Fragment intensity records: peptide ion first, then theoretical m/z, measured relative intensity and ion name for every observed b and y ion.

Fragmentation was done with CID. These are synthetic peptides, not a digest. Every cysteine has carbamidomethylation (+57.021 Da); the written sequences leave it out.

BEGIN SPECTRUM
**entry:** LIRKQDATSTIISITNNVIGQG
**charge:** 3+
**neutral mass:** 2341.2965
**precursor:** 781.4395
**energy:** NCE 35
261.1194, 0.050 y3
374.2034, 0.050 y4
383.2765, 0.030 b3
413.2507, 0.020 b7^2
463.7745, 0.020 b8^2
473.2718, 0.010 y5
507.2906, 0.020 b9^2
511.3715, 0.010 b4
557.8144, 0.050 b10^2
587.3148, 0.020 y6
614.3564, 0.210 b11^2
670.8984, 0.620 b12^2
701.3577, 0.080 y7
714.4145, 0.170 b13^2
754.4570, 0.090 b6
770.9565, 0.190 b14^2
802.4053, 0.150 y8
821.4803, 0.100 b15^2
878.5018, 0.010 b16^2
915.4894, 0.050 y9
935.5233, 0.030 b17^2
980.5209, 0.010 y19^2
985.0575, 0.750 b18^2
1002.5214, 0.200 y10
1013.5738, 0.020 b9
1041.5995, 1.000 b19^2
1058.5715, 0.060 y20^2
1070.1102, 0.210 b20^2
1114.6215, 0.020 b10
1115.6055, 0.050 y11
1227.7056, 0.010 b11
1228.6896, 0.030 y12
END SPECTRUM

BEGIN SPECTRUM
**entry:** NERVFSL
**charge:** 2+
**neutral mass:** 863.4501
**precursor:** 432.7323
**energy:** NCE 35
132.1019, 0.140 y1
219.1339, 0.710 y2
244.0928, 0.120 b2
323.6690, 0.020 b5^2
366.2024, 0.240 y3
367.1850, 0.350 b6^2
375.7109, 0.030 y6^2
400.1939, 0.190 b3
465.2708, 0.060 y4
499.2623, 0.350 b4
621.3719, 0.380 y5
646.3307, 1.000 b5
733.3628, 0.560 b6
750.4145, 0.030 y6
END SPECTRUM

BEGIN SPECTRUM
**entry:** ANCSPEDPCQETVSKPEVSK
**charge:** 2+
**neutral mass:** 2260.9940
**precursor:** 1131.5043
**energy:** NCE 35
433.1500, 0.030 b4
559.3086, 0.230 y5
659.2454, 0.020 b6
687.4036, 0.050 y6
774.2723, 0.400 b7
802.3853, 0.010 y14^2
852.3536, 0.020 b15^2
873.5040, 0.050 y8
915.4329, 0.220 y16^2
958.9489, 0.080 y17^2
974.5517, 0.080 y9
1014.9355, 0.010 b18^2
1031.3557, 0.030 b9
1038.9642, 0.070 y18^2
1058.4515, 0.030 b19^2
1095.9857, 0.020 y19^2
1103.5942, 0.050 y10
1159.4143, 0.010 b10
1231.6528, 0.020 y11
1288.4569, 0.040 b11
1389.5045, 0.010 b12
1391.6835, 0.020 y12
1488.5730, 1.000 b13
1575.6050, 0.030 b14
1603.7632, 0.070 y14
1703.7000, 0.060 b15
1829.8585, 0.060 y16
1916.8906, 0.010 y17
1929.7953, 0.010 b17
END SPECTRUM

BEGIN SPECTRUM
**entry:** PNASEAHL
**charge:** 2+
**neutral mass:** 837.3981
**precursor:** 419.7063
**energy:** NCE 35
132.1019, 0.020 y1
212.1030, 0.550 b2
235.1239, 0.010 y4^2
269.1608, 0.130 y2
283.1401, 0.290 b3
314.1585, 0.030 y6^2
340.1979, 0.730 y3
354.1590, 1.000 b7^2
370.1721, 0.060 b4
371.1799, 0.020 y7^2
469.2405, 0.140 y4
499.2147, 0.170 b5
556.2725, 0.450 y5
570.2518, 0.120 b6
627.3097, 0.990 y6
707.3107, 0.110 b7
741.3526, 0.450 y7
END SPECTRUM

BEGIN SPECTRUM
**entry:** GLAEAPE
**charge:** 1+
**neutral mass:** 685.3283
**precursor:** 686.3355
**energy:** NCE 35
242.1499, 0.030 b3
245.1132, 0.220 y2
316.1503, 0.050 y3
371.1925, 0.020 b4
442.2296, 1.000 b5
445.1929, 0.040 y4
516.2300, 0.030 y5
539.2824, 0.040 b6
629.3141, 0.020 y6
END SPECTRUM

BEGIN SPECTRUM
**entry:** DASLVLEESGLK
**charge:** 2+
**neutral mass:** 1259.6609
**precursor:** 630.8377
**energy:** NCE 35
187.0713, 0.020 b2
260.1969, 0.020 y2
274.1034, 0.070 b3
317.2183, 0.130 y3
387.1874, 0.170 b4
388.2134, 0.020 y7^2
404.2504, 0.140 y4
486.2558, 0.490 b5
494.2897, 0.010 y9^2
533.2930, 0.190 y5
537.8057, 0.120 y10^2
599.3399, 0.270 b6
662.3356, 0.470 y6
728.3825, 0.110 b7
775.4196, 1.000 y7
857.4251, 0.100 b8
874.4880, 0.530 y8
944.4571, 0.140 b9
987.5721, 0.100 y9
1001.4786, 0.020 b10
1074.6041, 0.090 y10
1114.5626, 0.210 b11
END SPECTRUM

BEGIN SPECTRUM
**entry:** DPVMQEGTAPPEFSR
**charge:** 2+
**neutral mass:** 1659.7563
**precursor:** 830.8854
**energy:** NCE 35
312.1554, 0.030 b3
409.2194, 0.030 y3
443.1959, 0.020 b4
571.2545, 0.030 b5
635.3148, 0.030 y5
675.3113, 0.020 y12^2
700.2971, 0.100 b6
732.3675, 1.000 y6
757.3185, 0.030 b7
773.3719, 0.010 y14^2
803.4046, 0.130 y7
858.3662, 0.070 b8
904.4523, 0.040 y8
929.4033, 0.570 b9
961.4738, 0.140 y9
1026.4561, 0.010 b10
1090.5164, 0.070 y10
1218.5750, 0.080 y11
1252.5514, 0.010 b12
1349.6155, 0.040 y12
1399.6199, 0.010 b13
END SPECTRUM

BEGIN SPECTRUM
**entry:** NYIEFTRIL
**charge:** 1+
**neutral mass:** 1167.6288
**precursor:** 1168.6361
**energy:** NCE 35
391.1976, 0.100 b3
401.2871, 0.030 y3
502.3347, 0.050 y4
520.2402, 0.070 b4
649.4032, 0.500 y5
667.3086, 0.050 b5
768.3563, 0.060 b6
778.4457, 0.060 y6
891.5298, 0.060 y7
924.4574, 1.000 b7
1037.5415, 0.290 b8
1054.5931, 0.100 y8
END SPECTRUM